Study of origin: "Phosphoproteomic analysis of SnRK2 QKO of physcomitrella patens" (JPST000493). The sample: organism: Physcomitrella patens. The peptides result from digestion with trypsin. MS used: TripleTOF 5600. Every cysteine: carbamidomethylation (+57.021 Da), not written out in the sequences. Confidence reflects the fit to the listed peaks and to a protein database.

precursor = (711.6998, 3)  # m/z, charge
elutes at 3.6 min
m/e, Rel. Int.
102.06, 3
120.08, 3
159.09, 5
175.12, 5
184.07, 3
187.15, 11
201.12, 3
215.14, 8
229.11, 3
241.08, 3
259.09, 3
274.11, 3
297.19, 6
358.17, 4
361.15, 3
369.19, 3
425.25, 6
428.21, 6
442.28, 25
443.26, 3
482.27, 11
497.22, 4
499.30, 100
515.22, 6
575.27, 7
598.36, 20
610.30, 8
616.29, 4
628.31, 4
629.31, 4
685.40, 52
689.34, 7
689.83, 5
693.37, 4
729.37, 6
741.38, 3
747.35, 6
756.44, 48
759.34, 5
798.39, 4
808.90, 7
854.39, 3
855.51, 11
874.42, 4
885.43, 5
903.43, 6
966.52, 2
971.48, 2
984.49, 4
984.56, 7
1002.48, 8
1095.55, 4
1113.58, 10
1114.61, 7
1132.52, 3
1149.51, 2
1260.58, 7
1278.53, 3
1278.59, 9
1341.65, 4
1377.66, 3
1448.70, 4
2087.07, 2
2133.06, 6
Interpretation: TLSSWATSSVEEVASVGPGIR - confident, 99%
Chemical formula: C92H149N25O33
Matched intensity: 71%
Cleavages seen: 10 of 20
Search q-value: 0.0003
Neutral mass: 2132.078 Da
Cleavage: one end was not made by the enzyme
Order not fixed by the main ion series: T1-L2, S3-V10, P18-I20
Interpreted peaks: 102.06 is imm E; 159.09 is imm W; 175.12 is y_1; 187.15 is a_2; 201.12 is int(LS); 215.14 is b_2; 241.08 is int(EE-18); 259.09 is int(EE); 361.15 is int(SSW); 425.25 is y_4-17; 442.28 is y_4; 482.27 is y_5-17; 499.30 is y_5; 598.36 is y_6; 628.31 is b_6-18; 685.40 is y_7; 729.37 is b_7-18; 756.44 is y_8; 855.51 is y_9; 903.43 is b_9-18; 966.52 is y_10-18; 984.56 is y_10; 1002.48 is b_10-18; 1113.58 is y_11; 1260.58 is b_12-18; 1278.59 is b_12; 1377.66 is b_13; 1448.70 is b_14